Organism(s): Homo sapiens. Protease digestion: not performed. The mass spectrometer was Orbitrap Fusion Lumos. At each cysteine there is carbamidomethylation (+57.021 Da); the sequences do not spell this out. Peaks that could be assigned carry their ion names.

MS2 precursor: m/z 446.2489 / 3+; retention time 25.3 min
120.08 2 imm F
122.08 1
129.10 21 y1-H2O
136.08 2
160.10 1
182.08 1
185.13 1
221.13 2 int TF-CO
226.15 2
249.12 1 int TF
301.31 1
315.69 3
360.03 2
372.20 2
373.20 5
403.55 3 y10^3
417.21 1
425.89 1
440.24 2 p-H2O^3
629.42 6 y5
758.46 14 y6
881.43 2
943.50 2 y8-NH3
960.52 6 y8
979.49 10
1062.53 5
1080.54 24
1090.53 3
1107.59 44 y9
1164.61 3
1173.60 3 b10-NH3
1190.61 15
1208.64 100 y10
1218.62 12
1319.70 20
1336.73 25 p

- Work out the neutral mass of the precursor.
  Multiplying (m/z − 1.00728) by 3 gives a neutral mass of 1335.725 Da.

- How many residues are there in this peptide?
  Peptide length = 11 residues.

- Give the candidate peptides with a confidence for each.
  KTFSDEGRLRK
Est. probability: 0.99